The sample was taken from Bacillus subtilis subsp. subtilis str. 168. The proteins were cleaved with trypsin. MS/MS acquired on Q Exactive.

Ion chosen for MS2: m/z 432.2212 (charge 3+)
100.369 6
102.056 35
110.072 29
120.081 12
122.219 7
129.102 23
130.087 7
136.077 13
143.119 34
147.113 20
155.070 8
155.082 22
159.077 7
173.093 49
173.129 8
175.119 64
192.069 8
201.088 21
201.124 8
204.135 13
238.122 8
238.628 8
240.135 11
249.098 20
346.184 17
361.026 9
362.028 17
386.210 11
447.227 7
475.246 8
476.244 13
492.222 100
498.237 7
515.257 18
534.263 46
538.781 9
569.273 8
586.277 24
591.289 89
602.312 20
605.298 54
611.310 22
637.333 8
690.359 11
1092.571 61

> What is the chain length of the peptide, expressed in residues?
12 residues.

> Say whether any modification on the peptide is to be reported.
The answer is no.

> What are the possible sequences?
RGYDVVASTGNR
Probability: 99%

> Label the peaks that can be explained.
* 175.12 = y1
* 346.18 = y3
* 447.23 = y4
* 534.26 = y5
* 605.30 = y6
* 492.22 = b4
* 591.29 = b5
* 690.36 = b6
* 475.25 = b9++
* 159.08 = int(AS)
* 136.08 = immonium Y